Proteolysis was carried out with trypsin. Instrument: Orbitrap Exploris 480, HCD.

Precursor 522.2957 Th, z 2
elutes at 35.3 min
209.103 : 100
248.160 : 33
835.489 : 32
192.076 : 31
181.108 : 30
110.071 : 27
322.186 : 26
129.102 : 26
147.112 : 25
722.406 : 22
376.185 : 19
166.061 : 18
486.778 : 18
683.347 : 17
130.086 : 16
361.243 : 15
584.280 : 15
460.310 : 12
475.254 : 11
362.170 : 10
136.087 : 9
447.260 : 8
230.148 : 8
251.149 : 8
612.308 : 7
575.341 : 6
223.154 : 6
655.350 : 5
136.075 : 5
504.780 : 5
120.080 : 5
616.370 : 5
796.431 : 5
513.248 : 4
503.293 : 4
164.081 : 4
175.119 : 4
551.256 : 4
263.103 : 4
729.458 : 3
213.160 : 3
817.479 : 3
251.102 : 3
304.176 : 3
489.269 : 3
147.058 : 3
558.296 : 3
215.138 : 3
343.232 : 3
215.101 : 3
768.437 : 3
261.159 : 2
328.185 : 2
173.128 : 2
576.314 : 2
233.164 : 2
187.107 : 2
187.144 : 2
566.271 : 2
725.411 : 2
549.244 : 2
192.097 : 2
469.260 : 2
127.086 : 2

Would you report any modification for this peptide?
No, none to report.

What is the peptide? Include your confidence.
AHLFDVLTK (near certain, 99%)

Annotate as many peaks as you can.
m/z 110.071: imm H
m/z 120.080: imm F
m/z 129.102: y1-H2O
m/z 130.086: y1-NH3
m/z 147.112: y1
m/z 181.108: a2
m/z 187.107: int DV-CO
m/z 187.144: int LT-CO
m/z 209.103: b2
m/z 213.160: int VL
m/z 215.101: int DV
m/z 215.138: int LT
m/z 223.154: int HL-CO
m/z 230.148: y2-H2O
m/z 233.164: int LF-CO
m/z 248.160: y2
m/z 251.149: int HL
m/z 261.159: int LF
m/z 263.103: int FD
m/z 304.176: b3-H2O
m/z 322.186: b3
m/z 328.185: int DVL
m/z 343.232: y3-H2O
m/z 361.243: y3
m/z 362.170: int FDV
m/z 376.185: int LFD
m/z 460.310: y4
m/z 475.254: int LFDV
m/z 486.778: y8(2+)
m/z 566.271: b5-H2O
m/z 575.341: y5
m/z 584.280: b5
m/z 655.350: a6
m/z 683.347: b6
m/z 722.406: y6
m/z 768.437: a7
m/z 796.431: b7
m/z 817.479: y7-H2O
m/z 835.489: y7

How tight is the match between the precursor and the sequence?
The calculated m/z equals 522.2978; accordingly, the error equals -4.1 ppm.